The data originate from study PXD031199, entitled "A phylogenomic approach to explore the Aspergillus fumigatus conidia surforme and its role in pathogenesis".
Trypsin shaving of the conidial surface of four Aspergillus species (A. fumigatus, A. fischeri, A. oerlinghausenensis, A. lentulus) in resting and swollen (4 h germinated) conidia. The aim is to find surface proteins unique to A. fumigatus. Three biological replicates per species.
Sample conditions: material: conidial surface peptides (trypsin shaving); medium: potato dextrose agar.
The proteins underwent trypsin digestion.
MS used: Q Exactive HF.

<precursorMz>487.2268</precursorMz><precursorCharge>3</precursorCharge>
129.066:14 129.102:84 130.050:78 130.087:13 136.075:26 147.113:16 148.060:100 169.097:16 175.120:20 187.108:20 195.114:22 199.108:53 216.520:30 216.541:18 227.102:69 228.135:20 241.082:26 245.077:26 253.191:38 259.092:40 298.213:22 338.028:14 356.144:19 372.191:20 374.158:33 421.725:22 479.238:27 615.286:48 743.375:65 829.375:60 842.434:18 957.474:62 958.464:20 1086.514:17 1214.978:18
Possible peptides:
- KGGRATGDVDEPEE, probability 90%
Modified residues: none; Monoisotopic mass: 1458.6587 Da; Precursor error: -0.1 ppm; Share of listed intensity explained: 56%; Bond coverage: 5 of 13; Neutral mass: 1458.659 Da
Ions assigned:
- 130.050: y_1-H2O
- 148.060: y_1
- 169.097: b_2-NH3
- 199.108: int(EP-CO)
- 227.102: int(EP)
- 245.077: int(DE)
- 259.092: y_2-H2O
- 356.144: y_3-H2O
- 372.191: b_8++
- 374.158: y_3
- 421.725: b_9++
- 479.238: b_10++
- 743.375: b_8
- 842.434: b_9
- 957.474: b_10
- 1086.514: b_11